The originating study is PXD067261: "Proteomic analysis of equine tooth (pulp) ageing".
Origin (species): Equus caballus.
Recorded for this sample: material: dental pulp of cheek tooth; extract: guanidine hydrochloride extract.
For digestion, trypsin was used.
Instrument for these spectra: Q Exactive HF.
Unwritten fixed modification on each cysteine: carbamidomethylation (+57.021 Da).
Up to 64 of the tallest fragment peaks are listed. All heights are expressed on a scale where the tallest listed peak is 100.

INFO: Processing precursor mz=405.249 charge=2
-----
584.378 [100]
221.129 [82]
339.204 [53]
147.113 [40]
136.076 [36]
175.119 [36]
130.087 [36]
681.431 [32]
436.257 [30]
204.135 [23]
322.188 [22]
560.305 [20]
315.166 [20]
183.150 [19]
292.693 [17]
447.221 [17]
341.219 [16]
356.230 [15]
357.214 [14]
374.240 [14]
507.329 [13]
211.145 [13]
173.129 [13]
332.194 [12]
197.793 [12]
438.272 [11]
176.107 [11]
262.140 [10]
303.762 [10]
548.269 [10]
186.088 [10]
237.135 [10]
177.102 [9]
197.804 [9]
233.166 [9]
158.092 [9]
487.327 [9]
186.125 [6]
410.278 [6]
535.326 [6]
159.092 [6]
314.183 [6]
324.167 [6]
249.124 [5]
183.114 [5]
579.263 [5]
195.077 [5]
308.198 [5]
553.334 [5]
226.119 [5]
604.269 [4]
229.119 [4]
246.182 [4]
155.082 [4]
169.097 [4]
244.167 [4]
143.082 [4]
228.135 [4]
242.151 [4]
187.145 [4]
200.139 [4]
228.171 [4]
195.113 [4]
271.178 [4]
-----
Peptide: GAPPLQVK (very high)
Monoisotopic mass: 808.4807 Da
Intensity explained: 44%
Cleavages seen: 6 of 7
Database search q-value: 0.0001
Source protein: Palladin (PALLD, A0A3Q2HKA8)
Species: Equus caballus
Measured neutral mass: 808.483 Da
Order taken from the database: G1-A2
Identified fragments: 147.113 (y1); 246.182 (y2); 374.240 (y3); 487.327 (y4); 244.167 (y4^2+); 584.378 (y5); 292.693 (y5^2+); 681.431 (y6); 341.219 (y6^2+); 226.119 (b3); 436.257 (b5); 130.087 (y1-NH3); 228.171 (y2-H2O); 356.230 (y3-H2O); 357.214 (y3-NH3); 308.198 (internal PPL); 339.204 (internal PLQ); 438.272 (internal PLQV); 535.326 (internal PPLQV)